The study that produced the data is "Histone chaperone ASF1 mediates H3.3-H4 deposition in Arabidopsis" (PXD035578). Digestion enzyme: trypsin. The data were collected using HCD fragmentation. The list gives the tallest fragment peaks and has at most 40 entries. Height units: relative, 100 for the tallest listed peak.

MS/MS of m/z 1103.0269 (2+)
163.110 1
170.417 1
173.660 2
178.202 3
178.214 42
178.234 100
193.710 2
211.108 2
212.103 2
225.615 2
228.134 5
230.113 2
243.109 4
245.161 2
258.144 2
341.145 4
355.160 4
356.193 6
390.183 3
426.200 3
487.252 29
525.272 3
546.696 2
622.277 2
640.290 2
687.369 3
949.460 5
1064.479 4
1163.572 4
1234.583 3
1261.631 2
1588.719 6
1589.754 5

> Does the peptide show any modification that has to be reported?
No.

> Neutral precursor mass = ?
A neutral mass of 2204.039 Da follows from (m/z − 1.00728) × 2.

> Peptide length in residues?
The peptide is 19 residues long.

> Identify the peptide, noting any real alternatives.
INQFNPEQAVDFDTVPNEK, secure

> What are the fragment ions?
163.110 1 none
170.417 1 none
173.660 2 none
178.202 3 none
178.214 42 none
178.234 100 none
193.710 2 none
211.108 2 b2-NH3
212.103 2 none
225.615 2 none
228.134 5 b2
230.113 2 none
243.109 4 none
245.161 2 none
258.144 2 y2-H2O
341.145 4 NPE internal
355.160 4 PEQ internal
356.193 6 b3
390.183 3 none
426.200 3 PEQA internal
487.252 29 y4
525.272 3 none
546.696 2 none
622.277 2 none
640.290 2 PEQAVD internal
687.369 3 y6
949.460 5 y8
1064.479 4 y9
1163.572 4 y10
1234.583 3 y11
1261.631 2 none
1588.719 6 y14
1589.754 5 none

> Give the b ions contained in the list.
b2 and b3.

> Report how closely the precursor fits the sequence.
With a calculated m/z of 1103.0266, the error comes to +0.3 ppm.

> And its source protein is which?
3-oxoacyl-[acyl-carrier-protein] synthase I, chloroplastic (KAS1, P52410), residues 426 to 444.